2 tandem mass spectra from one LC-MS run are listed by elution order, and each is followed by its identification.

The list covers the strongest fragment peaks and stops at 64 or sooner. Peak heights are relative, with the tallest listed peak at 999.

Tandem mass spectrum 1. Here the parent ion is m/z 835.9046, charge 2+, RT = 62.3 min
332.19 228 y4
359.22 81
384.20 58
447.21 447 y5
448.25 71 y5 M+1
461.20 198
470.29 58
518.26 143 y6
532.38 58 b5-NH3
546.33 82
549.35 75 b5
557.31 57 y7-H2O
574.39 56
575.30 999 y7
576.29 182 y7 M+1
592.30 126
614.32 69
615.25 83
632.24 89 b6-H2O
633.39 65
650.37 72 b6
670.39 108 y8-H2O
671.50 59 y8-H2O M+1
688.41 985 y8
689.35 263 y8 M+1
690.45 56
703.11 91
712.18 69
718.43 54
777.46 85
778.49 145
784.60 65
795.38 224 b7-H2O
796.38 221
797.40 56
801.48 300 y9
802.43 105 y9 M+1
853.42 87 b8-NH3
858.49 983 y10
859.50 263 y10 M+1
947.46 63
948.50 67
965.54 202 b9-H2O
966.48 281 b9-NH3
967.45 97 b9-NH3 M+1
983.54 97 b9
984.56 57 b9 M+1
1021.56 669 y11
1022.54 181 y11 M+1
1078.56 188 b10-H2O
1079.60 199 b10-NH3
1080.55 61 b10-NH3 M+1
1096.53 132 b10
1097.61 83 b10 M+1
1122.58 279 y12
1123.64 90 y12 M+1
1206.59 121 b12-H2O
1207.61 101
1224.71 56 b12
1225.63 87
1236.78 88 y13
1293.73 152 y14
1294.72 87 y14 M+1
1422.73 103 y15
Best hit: FTEGNTYGIIGAN(deam)GAGK - good
Matched intensity: 82% | Backbone bonds with an ion: 12 of 16

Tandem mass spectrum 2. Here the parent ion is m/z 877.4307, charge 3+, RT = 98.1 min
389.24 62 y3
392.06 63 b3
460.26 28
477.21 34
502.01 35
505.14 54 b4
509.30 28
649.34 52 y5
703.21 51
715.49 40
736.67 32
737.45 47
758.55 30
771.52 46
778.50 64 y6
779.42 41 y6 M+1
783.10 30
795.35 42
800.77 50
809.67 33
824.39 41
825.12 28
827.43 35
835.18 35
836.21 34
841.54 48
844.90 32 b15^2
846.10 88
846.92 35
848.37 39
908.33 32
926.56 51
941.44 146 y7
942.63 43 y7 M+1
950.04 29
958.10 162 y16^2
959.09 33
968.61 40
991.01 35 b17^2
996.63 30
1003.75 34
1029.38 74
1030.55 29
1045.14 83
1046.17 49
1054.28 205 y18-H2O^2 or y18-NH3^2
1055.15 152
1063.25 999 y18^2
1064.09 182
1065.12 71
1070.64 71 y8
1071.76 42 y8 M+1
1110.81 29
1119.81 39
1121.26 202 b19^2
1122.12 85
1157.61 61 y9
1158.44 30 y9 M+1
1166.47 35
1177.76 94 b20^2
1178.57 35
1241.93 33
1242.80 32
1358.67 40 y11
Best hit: EDFIPISNINQNSSEYEFIIEK with an M+1 precursor - firm
Matched intensity: 54% | Backbone bonds with an ion: 11 of 21

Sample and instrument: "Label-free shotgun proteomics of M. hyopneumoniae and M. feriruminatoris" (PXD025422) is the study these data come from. The study covers Mesomycoplasma hyopneumoniae 232 and Mycoplasma feriruminatoris. Experimental condition: strain: 232; material: cells; medium: Hayflick medium without glucose with 0.5% sodium pyruvate; time: 48 h growth. Enzyme: trypsin. The instrument in this experiment was LTQ Orbitrap Velos; ions were fragmented by CID. Fragments were measured at unit resolution, so match them within 0.5 m/z.